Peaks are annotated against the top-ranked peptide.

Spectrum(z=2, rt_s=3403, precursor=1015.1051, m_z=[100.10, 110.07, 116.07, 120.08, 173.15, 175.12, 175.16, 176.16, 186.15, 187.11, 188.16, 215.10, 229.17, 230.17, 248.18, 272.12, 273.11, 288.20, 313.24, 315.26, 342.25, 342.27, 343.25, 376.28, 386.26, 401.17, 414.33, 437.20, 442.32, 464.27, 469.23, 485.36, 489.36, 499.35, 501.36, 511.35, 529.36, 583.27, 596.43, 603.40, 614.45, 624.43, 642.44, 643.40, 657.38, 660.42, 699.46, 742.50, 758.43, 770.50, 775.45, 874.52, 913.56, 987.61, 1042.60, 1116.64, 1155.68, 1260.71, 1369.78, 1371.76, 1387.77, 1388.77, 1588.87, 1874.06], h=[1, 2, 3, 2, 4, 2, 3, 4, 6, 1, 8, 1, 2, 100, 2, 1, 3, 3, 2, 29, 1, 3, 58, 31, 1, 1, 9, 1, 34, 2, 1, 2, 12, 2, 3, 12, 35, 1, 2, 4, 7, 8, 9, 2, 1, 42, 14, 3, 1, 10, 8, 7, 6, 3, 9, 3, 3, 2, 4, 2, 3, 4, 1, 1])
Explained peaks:
187.11 → internal VS
215.10 → internal AE(me)
230.17 → intact tag
272.12 → internal GAE(me)
273.11 → internal E(me)E
315.26 → a1
343.25 → b1
376.28 → y1
401.17 → internal GAE(me)E
414.33 → a2
442.32 → b2
489.36 → y2
501.36 → a3
511.35 → b3-18
529.36 → b3
603.40 → y3
614.45 → a4
624.43 → b4-18
642.44 → b4
643.40 → y4-17
660.42 → y4
699.46 → b5
742.50 → a6
758.43 → y5-17
770.50 → b6
775.45 → y5
874.52 → y6
913.56 → b7
987.61 → y7
1042.60 → b8
1116.64 → y8
1155.68 → b9
1369.78 → b11
1387.77 → y11
1388.77 → y11 13C
Best hit: (tmt)-LVSIGAE(me)EIVDGNLK(tmt) (90%)
Formula: C85[13C]8H159N19[15N]2O28 | Share of listed intensity explained: 88% | Bond coverage: 14 of 14 | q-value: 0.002 | Protein match: Alpha-actinin-3 (Actn3, O88990) | Position in protein: 120-134 | Organism: Mus musculus | Observed mass: 2028.196 Da | Stretches of unproven order: none

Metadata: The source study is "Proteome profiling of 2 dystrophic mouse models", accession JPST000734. The sample analysed here came from Mus musculus. Peptides were produced with trypsin as the protease. How were the spectra acquired? On Q Exactive, using HCD.